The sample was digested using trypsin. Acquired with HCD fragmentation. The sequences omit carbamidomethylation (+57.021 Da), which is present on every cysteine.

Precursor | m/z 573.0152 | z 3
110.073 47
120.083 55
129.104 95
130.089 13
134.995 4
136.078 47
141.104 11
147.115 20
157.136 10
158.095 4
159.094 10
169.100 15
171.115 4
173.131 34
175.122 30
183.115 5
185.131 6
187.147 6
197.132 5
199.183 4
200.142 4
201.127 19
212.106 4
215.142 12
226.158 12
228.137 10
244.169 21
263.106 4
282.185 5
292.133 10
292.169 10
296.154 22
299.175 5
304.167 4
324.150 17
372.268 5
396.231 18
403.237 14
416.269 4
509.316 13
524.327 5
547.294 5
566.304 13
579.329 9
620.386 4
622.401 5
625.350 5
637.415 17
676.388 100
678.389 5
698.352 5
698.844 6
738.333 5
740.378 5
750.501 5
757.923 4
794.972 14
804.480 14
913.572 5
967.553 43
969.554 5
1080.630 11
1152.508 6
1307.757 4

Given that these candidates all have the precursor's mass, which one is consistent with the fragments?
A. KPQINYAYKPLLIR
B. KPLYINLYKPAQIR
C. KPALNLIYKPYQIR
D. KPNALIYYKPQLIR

C (KPALNLIYKPYQIR).

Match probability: 0.99
Fragment ions: 136.08 Imm-Y, 158.10 y1-NH3, 175.12 y1, 197.13 b4-NH3^2, 226.16 b2, 282.19 int. PAL, 299.18 int. ALN, 396.23 int. PALN, 416.27 y3, 509.32 int. PALNL, 524.33 b5, 579.33 y4, 620.39 b6-NH3, 622.40 int. PALNLI, 637.42 b6, 676.39 y5, 750.50 b7, 794.97 y13^2, 804.48 y6, 913.57 b8, 967.55 y7, 1080.63 y8, 1307.76 y10